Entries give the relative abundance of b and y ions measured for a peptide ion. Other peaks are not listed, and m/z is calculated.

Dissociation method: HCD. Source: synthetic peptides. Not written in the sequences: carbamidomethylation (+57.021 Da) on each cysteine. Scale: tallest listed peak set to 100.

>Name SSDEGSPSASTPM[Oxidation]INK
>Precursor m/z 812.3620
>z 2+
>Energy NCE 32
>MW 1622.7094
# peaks
[147.113, 11%] "y1";
[175.071, 5%] "b2";
[261.156, 13%] "y2";
[290.098, 19%] "b3";
[531.268, 24%] "y10 2+";
[563.194, 9%] "b6";
[618.328, 58%] "y5";
[719.376, 12%] "y6";
[806.408, 20%] "y7";
[877.445, 12%] "y8";
[964.477, 15%] "y9";
[1061.530, 100%] "y10";
[1148.562, 10%] "y11";
[1205.583, 12%] "y12"

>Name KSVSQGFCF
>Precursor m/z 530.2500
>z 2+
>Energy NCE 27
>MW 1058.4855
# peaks
[166.086, 78%] "y1";
[216.134, 2%] "b2";
[315.203, 13%] "b3";
[326.117, 77%] "y2";
[367.695, 6%] "b7 2+";
[402.235, 7%] "b4";
[473.185, 3%] "y3";
[587.315, 31%] "b6";
[658.265, 3%] "y5";
[734.383, 100%] "b7";
[745.297, 8%] "y6";
[894.414, 65%] "b8"

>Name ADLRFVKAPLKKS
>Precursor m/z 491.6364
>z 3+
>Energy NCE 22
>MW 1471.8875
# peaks
[106.050, 15%] "y1";
[187.071, 9%] "b2";
[234.145, 26%] "y2";
[286.692, 61%] "y5 2+";
[322.211, 72%] "y6 2+";
[351.700, 6%] "b6 2+";
[362.240, 3%] "y3";
[386.258, 9%] "y7 2+";
[415.748, 19%] "b7 2+";
[451.266, 100%] "b8 2+";
[475.324, 5%] "y4";
[499.793, 6%] "b9 2+";
[556.335, 6%] "b10 2+";
[572.377, 81%] "y5";
[603.325, 4%] "b5";
[620.382, 55%] "b11 2+";
[643.414, 26%] "y6";
[643.919, 10%] "y11 2+";
[684.430, 20%] "b12 2+";
[701.432, 3%] "y12 2+";
[702.393, 33%] "b6";
[771.509, 7%] "y7";
[830.488, 28%] "b7";
[901.525, 17%] "b8"

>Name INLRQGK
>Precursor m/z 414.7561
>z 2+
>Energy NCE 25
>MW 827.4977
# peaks
[147.113, 12%] "y1";
[204.134, 8%] "y2";
[228.134, 33%] "b2";
[301.193, 2%] "y5 2+";
[332.193, 2%] "y3";
[341.218, 3%] "b3";
[341.703, 1%] "b6 2+";
[358.214, 77%] "y6 2+";
[488.294, 20%] "y4";
[497.319, 8%] "b4";
[601.378, 66%] "y5";
[625.378, 6%] "b5";
[682.399, 17%] "b6";
[715.421, 100%] "y6"

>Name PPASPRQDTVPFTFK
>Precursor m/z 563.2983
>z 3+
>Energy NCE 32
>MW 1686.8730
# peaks
[147.113, 61%] "y1";
[195.113, 6%] "b2";
[266.150, 4%] "b3";
[294.181, 31%] "y2";
[320.179, 5%] "y5 2+";
[353.182, 3%] "b4";
[395.229, 18%] "y3";
[425.214, 7%] "b8 2+";
[450.235, 7%] "b5";
[475.738, 7%] "b9 2+";
[525.272, 32%] "b10 2+";
[542.297, 7%] "y4";
[573.799, 8%] "b11 2+";
[639.350, 32%] "y5";
[647.333, 13%] "b12 2+";
[668.356, 9%] "y11 2+";
[697.857, 9%] "b13 2+";
[711.872, 24%] "y12 2+";
[747.391, 35%] "y13 2+";
[795.917, 100%] "y14 2+";
[839.466, 7%] "y7";
[1049.537, 7%] "b10"